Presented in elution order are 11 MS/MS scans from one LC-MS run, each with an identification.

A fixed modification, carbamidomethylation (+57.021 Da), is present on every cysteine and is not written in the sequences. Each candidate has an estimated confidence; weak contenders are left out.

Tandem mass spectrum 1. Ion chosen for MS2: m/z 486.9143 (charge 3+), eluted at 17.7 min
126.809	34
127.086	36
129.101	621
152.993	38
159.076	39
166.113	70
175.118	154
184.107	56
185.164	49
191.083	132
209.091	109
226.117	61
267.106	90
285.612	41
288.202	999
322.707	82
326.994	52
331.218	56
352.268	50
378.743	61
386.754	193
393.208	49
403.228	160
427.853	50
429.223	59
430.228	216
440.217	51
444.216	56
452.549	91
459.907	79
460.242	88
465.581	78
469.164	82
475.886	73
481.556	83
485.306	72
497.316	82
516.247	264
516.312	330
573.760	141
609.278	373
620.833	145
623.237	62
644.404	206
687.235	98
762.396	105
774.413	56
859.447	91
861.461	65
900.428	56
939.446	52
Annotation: y1 +R = 175.118 | y2 +L = 288.202 | y3 +D = 403.228 | y4 +I = 516.312 | y5 +K = 644.404 | y5++ = 322.707 | y6++ +K = 386.754 | y10++ = 620.833 | b6 = 687.235 | b6-CH4SO = 623.237 | a2 = 191.083 | parent-CH4SO+++ = 465.581 | int. HESD = 469.164 | int. DKKI = 485.306
Top hit: M[Oxidation]AHESDKKIDLR
Certainty: confident
Monoisotopic mass: 1457.7297 Da
Precursor mass error: -5.9 ppm
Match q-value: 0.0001
Protein match: Thioredoxin family protein (Fjoh_0571, A5FMG8)
Location: 98-109

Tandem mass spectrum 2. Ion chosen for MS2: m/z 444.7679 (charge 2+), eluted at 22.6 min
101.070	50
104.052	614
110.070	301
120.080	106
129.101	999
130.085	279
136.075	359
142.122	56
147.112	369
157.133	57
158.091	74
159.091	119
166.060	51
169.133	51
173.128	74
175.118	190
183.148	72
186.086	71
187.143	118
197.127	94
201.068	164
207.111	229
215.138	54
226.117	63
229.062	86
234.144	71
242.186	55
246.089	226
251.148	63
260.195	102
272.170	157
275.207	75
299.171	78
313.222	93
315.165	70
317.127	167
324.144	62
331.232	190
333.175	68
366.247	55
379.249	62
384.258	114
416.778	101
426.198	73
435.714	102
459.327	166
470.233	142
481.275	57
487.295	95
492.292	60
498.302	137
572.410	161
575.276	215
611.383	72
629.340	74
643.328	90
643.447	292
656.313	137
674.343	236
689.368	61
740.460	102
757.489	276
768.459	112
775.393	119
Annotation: y1 +K = 147.112 | y2 +L = 260.195 | y3 +A = 331.232 | y4 +K = 459.327 | y5 +I = 572.410 | y6 +A = 643.447 | y7 +N = 757.489 | y7++ = 379.249 | b2 +MN = 246.089 | b3 +A = 317.127 | b6 +IKA = 629.340 | y1-H2O = 129.101 | y1-NH3 = 130.085 | y2-H2O = 242.186 | y3-H2O = 313.222 | y7-NH3 = 740.460 | b2-NH3 = 229.062 | int. NAI = 299.171 | int. AIKA = 384.258 | imm. M = 104.052
Top hit: MNAIKALK
Certainty: confident
Monoisotopic mass: 887.5263 Da
Precursor mass error: -5.6 ppm
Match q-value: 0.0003
Protein match: Roadblock/LAMTOR2 domain-containing protein (Fjoh_3216, A5FEX6)
Location: 59-66

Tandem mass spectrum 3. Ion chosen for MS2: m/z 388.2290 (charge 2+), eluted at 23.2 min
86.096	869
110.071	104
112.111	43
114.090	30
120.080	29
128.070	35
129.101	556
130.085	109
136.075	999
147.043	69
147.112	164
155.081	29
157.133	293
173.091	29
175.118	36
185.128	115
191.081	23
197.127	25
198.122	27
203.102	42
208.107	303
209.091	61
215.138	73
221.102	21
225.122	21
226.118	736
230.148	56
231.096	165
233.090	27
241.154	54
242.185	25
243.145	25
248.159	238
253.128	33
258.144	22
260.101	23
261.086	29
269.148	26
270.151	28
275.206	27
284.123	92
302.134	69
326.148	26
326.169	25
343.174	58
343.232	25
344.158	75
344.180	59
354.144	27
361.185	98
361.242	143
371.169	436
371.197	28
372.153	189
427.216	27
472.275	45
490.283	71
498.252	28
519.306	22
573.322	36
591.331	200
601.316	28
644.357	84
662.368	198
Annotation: y1 +K = 147.112 | y2 +T = 248.159 | y3 +L = 361.242 | y4 +E = 490.283 | y5 +T = 591.331 | y6 +A = 662.368 | b2 +LA = 185.128 | y1-H2O = 129.101 | y1-NH3 = 130.085 | y2-H2O = 230.148 | y3-H2O = 343.232 | y4-H2O = 472.275 | y5-H2O = 573.322 | y6-H2O = 644.357 | a2 = 157.133 | int. ATE-H2O = 284.123 | int. ATE = 302.134 | int. TEL-H2O = 326.169 | int. TEL = 344.180 | imm. L/I = 86.096
Top hit: LATELTK
Certainty: confident
Monoisotopic mass: 774.4487 Da
Precursor mass error: -6.8 ppm
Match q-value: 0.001
Protein match: Large ribosomal subunit protein uL29 (rpmC, A5FMZ2)
Location: 53-59

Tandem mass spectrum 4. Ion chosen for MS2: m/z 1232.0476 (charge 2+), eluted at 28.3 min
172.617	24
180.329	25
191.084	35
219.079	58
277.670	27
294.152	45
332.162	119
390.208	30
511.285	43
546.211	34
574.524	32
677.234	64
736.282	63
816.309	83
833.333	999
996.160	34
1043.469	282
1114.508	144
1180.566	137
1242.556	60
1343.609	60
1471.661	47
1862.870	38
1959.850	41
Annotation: y6 = 736.282 | y7 +P = 833.333 | y9 +PI = 1043.469 | y10 +A = 1114.508 | y11 +Q = 1242.556 | y12 +T = 1343.609 | y13 +Q = 1471.661 | y18 = 1959.850 | b2 +M[Oxidation]A = 219.079 | b3 +I = 332.162 | y7-NH3 = 816.309 | b6-CH4SO = 511.285 | a2 = 191.084
Top hit: M[Oxidation]AITAASDTNQTQAPIPPCGSCR
Certainty: probable
Monoisotopic mass: 2462.0988 Da
Precursor mass error: -7.4 ppm
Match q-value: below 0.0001
Protein match: Cytidine deaminase (Fjoh_1554, A5FJN9)
Location: 94-116

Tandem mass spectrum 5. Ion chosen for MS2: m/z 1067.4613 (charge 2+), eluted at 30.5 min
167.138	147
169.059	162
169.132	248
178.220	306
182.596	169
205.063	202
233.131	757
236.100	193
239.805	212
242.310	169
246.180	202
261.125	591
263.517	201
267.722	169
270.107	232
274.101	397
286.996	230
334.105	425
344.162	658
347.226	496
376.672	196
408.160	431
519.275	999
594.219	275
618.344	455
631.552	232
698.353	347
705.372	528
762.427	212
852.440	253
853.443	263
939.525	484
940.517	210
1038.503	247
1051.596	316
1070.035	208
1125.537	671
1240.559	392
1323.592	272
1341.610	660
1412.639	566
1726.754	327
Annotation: y2 +VK = 246.180 | y3 +T = 347.226 | y5 +GD = 519.275 | y6 +V = 618.344 | y7 +S = 705.372 | y8 +F = 852.440 | y10 +GE = 1038.503 | y11 +S = 1125.537 | y12 +D = 1240.559 | y13 +T = 1341.610 | y14 +A = 1412.639 | y17 +GEQ = 1726.754 | b2 +M[Oxidation]I = 261.125 | b3 +M[Oxidation] = 408.160 | b5 +GE = 594.219 | y13-H2O = 1323.592 | b3-CH4SO = 344.162 | a2 = 233.131 | int. M[Oxidation]G = 205.063 | int. SGE = 274.101 | int. M[Oxidation]GE = 334.105 | y8 13C = 853.443
Top hit: M[Oxidation]IM[Oxidation]GEQATDSGEFSVGDTVK
Certainty: confident
Monoisotopic mass: 2132.9242 Da
Precursor mass error: -7.6 ppm
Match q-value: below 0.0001
Protein match: Energy-dependent translational throttle protein EttA (ettA, A5FFT5)
Location: 377-396

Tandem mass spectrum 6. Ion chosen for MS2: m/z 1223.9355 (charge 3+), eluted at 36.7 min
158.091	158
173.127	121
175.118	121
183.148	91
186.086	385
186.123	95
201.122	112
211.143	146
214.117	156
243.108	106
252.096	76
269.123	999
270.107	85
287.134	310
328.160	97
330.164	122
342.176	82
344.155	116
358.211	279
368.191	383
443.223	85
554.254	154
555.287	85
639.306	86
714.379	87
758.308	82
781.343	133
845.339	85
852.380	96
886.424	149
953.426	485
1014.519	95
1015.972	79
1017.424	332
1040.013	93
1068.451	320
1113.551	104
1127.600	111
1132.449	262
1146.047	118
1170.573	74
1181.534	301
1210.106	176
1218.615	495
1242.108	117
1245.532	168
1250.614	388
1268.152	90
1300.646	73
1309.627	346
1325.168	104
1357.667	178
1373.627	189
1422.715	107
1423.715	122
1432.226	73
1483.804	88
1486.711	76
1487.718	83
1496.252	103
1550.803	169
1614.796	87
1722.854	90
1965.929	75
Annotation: y1 +R = 175.118 | y6 = 758.308 | y7 +S = 845.339 | y9 +TA = 1017.424 | y10 +D = 1132.449 | y11 +I = 1245.532 | y12 +K = 1373.627 | y13 +I = 1486.711 | y14 +K = 1614.796 | y22++ = 1250.614 | b2 +NA = 186.086 | b3 +T = 287.134 | b12 = 1170.573 | y7-CH4SO = 781.343 | y8-CH4SO = 852.380 | y9-CH4SO = 953.426 | y10-CH4SO = 1068.451 | y11-CH4SO = 1181.534 | y12-CH4SO = 1309.627 | y13-CH4SO = 1422.715 | y14-CH4SO = 1550.803 | y16-CH4SO = 1722.854 | y18-CH4SO = 1965.929 | y22-CH4SO++ = 1218.615 | y22-NH3++ = 1242.108 | b3-H2O = 269.123 | b3-NH3 = 270.107 | b4-H2O = 368.191 | a2 = 158.091 | int. GAN = 243.108 | int. NVN = 328.160 | int. TVE = 330.164 | int. GANV = 342.176 | int. TGAN = 344.155 | int. PLF = 358.211 | int. PLFINE = 714.379 | y13-CH4SO 13C = 1423.715 | y13 13C = 1487.718
Top hit: NATVETGANVNVPLFINEGDKIKIDTASGSYM[Oxidation]ER
Certainty: probable
Monoisotopic mass: 3668.7992 Da
Precursor mass error: -4.0 ppm
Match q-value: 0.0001
Protein match: Elongation factor P (efp, A5FFT9)
Location: 152-185

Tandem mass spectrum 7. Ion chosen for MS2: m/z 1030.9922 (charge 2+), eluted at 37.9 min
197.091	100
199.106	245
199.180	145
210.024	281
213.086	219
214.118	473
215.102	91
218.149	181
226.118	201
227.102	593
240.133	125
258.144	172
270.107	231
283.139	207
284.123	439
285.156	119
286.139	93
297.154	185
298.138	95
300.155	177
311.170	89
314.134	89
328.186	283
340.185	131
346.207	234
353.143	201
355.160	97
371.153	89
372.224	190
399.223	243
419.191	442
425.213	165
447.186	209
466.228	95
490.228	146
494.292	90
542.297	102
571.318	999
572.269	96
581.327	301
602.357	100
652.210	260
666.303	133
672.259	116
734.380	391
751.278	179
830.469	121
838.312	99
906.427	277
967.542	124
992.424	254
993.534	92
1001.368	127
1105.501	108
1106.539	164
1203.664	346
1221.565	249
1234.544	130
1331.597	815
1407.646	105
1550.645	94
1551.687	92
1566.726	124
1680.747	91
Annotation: y3 +AQK = 346.207 | y5 +PQ = 571.318 | y6 +Y = 734.380 | y8 +GD = 906.427 | y10 +SI = 1106.539 | y11 +D = 1221.565 | y12 +W = 1407.646 | y15 +DTG = 1680.747 | y2-NH3 = 258.144 | a2 = 199.180 | int. GPD = 270.107 | int. IGD = 286.139 | int. PQA = 297.154 | int. PDT = 314.134 | int. GPDT = 371.153 | int. PQAQ = 425.213 | int. PDTGWD = 672.259
Top hit: ILGPDTGWDSIGDYPQAQK
Certainty: probable
Monoisotopic mass: 2059.9851 Da
Precursor mass error: -7.4 ppm
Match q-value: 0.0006
Protein match: Uronate isomerase (uxaC, A5FC03)
Location: 311-329

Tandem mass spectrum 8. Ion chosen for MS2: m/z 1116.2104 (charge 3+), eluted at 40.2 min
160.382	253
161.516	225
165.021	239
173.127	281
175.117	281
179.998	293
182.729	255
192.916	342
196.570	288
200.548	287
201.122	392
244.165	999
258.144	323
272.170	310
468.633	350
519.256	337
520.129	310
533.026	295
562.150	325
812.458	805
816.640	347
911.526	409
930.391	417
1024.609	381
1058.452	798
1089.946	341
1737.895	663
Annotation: y1 +R = 175.117 | y2 +P = 272.170 | y7 = 812.458 | y8 +V = 911.526 | y9 +I = 1024.609 | y15 = 1737.895 | b2 +SI = 201.122 | b3 +G = 258.144 | b5 +NF = 519.256 | a2 = 173.127
Top hit: SIGNFAGGCNVQFAVSPDEKEDIVAIEINPR
Certainty: probable
Monoisotopic mass: 3345.6300 Da
Precursor mass error: -6.1 ppm
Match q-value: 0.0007
Protein match: Carbamoyl-phosphate synthase, large subunit (carB, A5FNT7)
Location: 275-305

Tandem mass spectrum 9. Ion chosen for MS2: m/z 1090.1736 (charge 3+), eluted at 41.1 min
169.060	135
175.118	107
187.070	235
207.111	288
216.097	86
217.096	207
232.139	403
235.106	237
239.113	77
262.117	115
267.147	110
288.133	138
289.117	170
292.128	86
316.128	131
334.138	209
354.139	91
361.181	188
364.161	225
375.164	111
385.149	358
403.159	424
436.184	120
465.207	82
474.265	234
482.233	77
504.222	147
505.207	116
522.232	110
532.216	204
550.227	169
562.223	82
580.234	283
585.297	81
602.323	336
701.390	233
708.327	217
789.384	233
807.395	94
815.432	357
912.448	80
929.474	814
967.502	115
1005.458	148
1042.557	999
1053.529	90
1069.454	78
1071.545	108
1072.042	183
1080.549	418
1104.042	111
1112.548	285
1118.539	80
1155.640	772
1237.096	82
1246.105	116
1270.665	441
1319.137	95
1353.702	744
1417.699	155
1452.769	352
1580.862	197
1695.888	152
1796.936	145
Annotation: y1 +R = 175.118 | y2 +G = 232.139 | y3 +E = 361.181 | y4 +L = 474.265 | y5 +Q = 602.323 | y6 +V = 701.390 | y7 +N = 815.432 | y8 +N = 929.474 | y9 +L = 1042.557 | y10 +I = 1155.640 | y11 +D = 1270.665 | y12 +M[Oxidation] = 1417.699 | y19++ = 1112.548 | b2 +EG = 187.070 | b3 +F = 334.138 | y5-NH3 = 585.297 | y8-NH3 = 912.448 | y12-CH4SO = 1353.702 | y13-CH4SO = 1452.769 | y14-CH4SO = 1580.862 | y15-CH4SO = 1695.888 | y16-CH4SO = 1796.936 | y19-CH4SO++ = 1080.549 | y19-NH3++ = 1104.042 | b2-H2O = 169.060 | b3-H2O = 316.128 | b4-H2O = 403.159 | b5-H2O = 550.227 | int. FS-CO = 207.111 | int. NT = 216.097 | int. FS-H2O = 217.096 | int. FS = 235.106 | int. HT = 239.113 | int. FN = 262.117 | int. GFS = 292.128 | int. HTD = 354.139 | int. PEH = 364.161 | int. PEHT = 465.207 | int. HTDK = 482.233 | int. PEHTD = 580.234 | int. PEHTDK = 708.327
Top hit: EGFSFFNTDPEHTDKVM[Oxidation]DILNNVQLEGR
Certainty: confident
Monoisotopic mass: 3267.5143 Da
Precursor mass error: -4.7 ppm
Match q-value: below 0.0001
Protein match: RNA helicase (Fjoh_2402, A5FH88)
Location: 502-529

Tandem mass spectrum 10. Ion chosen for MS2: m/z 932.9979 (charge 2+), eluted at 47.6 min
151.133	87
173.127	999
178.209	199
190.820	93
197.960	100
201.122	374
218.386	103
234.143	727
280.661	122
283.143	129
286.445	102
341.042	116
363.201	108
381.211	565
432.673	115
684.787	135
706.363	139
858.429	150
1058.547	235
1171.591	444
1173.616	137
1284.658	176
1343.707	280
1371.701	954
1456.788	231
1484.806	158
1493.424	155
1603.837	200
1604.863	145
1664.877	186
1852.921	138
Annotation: y2 +SK = 234.143 | y3 +F = 381.211 | y15 = 1664.877 | b2 +TV = 201.122 | b10 = 1058.547 | b13 +LAE = 1371.701 | y3-H2O = 363.201 | a2 = 173.127 | a13 = 1343.707
Top hit: TVSSDAIIRDLAEIFSK
Certainty: probable
Monoisotopic mass: 1863.9942 Da
Precursor mass error: -6.9 ppm
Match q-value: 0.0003
Protein match: CBS domain containing protein (Fjoh_1068, A5FL09)
Location: 91-107

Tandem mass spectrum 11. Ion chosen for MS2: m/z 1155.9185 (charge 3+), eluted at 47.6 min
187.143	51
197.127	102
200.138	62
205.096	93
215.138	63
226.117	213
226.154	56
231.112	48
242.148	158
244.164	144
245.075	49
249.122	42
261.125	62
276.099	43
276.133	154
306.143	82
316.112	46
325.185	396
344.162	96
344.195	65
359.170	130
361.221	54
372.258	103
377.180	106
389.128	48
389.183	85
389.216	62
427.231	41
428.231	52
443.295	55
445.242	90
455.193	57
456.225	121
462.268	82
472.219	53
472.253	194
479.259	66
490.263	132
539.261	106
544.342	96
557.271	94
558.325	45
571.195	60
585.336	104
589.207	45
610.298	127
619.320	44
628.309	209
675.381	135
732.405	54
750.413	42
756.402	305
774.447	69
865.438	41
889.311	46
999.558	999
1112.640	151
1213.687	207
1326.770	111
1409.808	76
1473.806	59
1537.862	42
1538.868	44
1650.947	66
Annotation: y2 +PK = 244.164 | y3 +K = 372.258 | y4 +A = 443.295 | y5 +T = 544.342 | y6 +M = 675.381 | y7 +V = 774.447 | y9 +PQ = 999.558 | y10 +I = 1112.640 | y11 +T = 1213.687 | y12 +L = 1326.770 | y13 +M[Oxidation] = 1473.806 | b2 +LT = 215.138 | b5 +FGA = 490.263 | b7 +LF = 750.413 | b8 +D = 865.438 | y2-H2O = 226.154 | y13-CH4SO = 1409.808 | y14-CH4SO = 1537.862 | y15-CH4SO = 1650.947 | b2-H2O = 197.127 | b3-H2O = 344.195 | b5-H2O = 472.253 | b6-H2O = 585.336 | b7-H2O = 732.405 | a2 = 187.143 | a5 = 462.268 | int. AK = 200.138 | int. FG = 205.096 | int. PQ = 226.117 | int. TF-H2O = 231.112 | int. LQ = 242.148 | int. DE = 245.075 | int. TF = 249.122 | int. M[Oxidation]L = 261.125 | int. QM[Oxidation] = 276.099 | int. FGA = 276.133 | int. TFG = 306.143 | int. DEA = 316.112 | int. PQV = 325.185 | int. QVM = 359.170 | int. TFGA = 377.180 | int. EGSD = 389.128 | int. LQM[Oxidation] = 389.183 | int. FGAL = 389.216 | int. PQVM = 456.225 | int. PQVMT = 557.271 | int. PQVMTA = 628.309 | y14-CH4SO 13C = 1538.868
Top hit: LTFGALFDGQEGSDEAILQM[Oxidation]LTIPQVMTAKPK
Certainty: probable
Monoisotopic mass: 3464.7571 Da
Precursor mass error: -6.8 ppm
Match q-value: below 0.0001
Protein match: CBS domain containing protein (Fjoh_1068, A5FL09)
Location: 59-90

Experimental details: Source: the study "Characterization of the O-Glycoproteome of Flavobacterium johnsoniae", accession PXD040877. The sample analysed here came from Flavobacterium johnsoniae UW101. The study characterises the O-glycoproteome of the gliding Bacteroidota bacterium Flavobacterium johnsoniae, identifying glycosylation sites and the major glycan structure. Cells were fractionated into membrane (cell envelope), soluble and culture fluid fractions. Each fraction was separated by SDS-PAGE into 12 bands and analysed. The sample: strain: UW101; material: soluble fraction; extract: SDS-PAGE gel bands, trypsin digest. Peptides were generated by digestion with trypsin. Instrument used: Orbitrap Fusion Lumos.